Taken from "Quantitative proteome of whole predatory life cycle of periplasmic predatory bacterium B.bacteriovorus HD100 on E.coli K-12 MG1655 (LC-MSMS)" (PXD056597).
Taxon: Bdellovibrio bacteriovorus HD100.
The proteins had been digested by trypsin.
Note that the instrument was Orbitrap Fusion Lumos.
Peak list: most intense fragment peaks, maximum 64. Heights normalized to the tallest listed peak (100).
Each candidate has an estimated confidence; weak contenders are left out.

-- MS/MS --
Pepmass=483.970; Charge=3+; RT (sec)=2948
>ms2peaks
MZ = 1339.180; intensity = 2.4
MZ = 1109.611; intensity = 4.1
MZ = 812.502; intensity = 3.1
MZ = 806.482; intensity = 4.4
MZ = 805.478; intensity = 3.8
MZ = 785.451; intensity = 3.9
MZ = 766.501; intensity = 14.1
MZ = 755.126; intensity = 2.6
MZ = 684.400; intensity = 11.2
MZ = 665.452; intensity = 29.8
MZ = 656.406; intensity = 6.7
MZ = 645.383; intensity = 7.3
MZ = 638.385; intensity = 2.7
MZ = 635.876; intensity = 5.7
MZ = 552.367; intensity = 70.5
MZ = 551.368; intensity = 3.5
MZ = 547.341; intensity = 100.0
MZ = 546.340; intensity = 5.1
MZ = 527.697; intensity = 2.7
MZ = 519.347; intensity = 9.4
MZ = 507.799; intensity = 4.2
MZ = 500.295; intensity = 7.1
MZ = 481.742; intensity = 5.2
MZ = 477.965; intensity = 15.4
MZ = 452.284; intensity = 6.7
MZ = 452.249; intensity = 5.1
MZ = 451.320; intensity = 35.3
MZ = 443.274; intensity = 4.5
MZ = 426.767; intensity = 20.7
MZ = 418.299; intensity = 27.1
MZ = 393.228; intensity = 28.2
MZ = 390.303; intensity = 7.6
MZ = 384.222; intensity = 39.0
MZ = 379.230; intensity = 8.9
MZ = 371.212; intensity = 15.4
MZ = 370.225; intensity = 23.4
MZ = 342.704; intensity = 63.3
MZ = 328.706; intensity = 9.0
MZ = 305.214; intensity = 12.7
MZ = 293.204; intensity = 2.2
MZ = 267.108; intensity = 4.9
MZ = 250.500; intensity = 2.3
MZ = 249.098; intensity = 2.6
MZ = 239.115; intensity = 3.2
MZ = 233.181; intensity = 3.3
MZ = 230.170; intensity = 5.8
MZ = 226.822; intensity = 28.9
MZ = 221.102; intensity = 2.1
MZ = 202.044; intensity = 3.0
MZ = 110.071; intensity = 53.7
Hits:
- (tmtpro)-IEHTLTK(tmtpro) (99%)
Elemental formula: C53[13C]14H114N12[15N]4O18
Explained intensity: 76%
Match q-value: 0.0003
From protein: Penicillin-binding protein (Bd0141, Q6MRE6)
Observed mass: 1448.888 Da
Stretches of unproven order: none
Matched peaks:
110.071	immonium H
221.102	int(HT-H2O)
239.115	int(HT)
249.098	int(EH-H2O)
267.108	int(EH)
305.214	tag ion
342.704	b3^2+
384.222	b4-H2O^2+
390.303	a1
393.228	b4^2+
418.299	b1
443.274	y5-H2O^2+
451.320	y1
452.284	y5^2+
477.965	prec-H2O^3+
500.295	b6^2+
507.799	y6-H2O^2+
519.347	a2
547.341	b2
552.367	y2
656.406	a3
665.452	y3
684.400	b3
766.501	y4
785.451	b4